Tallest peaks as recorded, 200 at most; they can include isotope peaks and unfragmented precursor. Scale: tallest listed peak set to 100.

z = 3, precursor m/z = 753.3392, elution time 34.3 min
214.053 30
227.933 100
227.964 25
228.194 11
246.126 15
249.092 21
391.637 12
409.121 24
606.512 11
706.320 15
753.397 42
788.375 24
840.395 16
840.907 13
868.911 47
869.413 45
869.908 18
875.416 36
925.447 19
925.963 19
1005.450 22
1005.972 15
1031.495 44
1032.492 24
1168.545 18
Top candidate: TM[+15.9949]C[+57.0215]IGPEGDLHGVSPGEC[+57.0215]AVR (0.90)
Intensity explained: 54%
From protein: Betaine--homocysteine S-methyltransferase 1 (BHMT, A0A0N8EUD2)
Species: Heterocephalus glaber
Peptide ends: one end was not made by the enzyme
Peak labels:
ion	m/z
y7	788.375
y8	875.416
y10	1031.495
y11	1168.545
y16^2+	840.395
y17^2+	868.911
y18^2+	925.447
y19^2+	1005.450
b2	249.092
b3	409.121
y17^2+ isotope	869.413
y17^2+ 2nd isotope	869.908
y10 isotope	1032.492

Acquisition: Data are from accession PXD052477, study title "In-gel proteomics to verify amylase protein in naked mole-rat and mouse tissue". The study's record names Mus musculus and Heterocephalus glaber. Conditions of this sample: extract: in-gel tryptic digest. The peptides come from proteins digested with trypsin. Which instrument and fragmentation? Orbitrap Exploris 480 and HCD.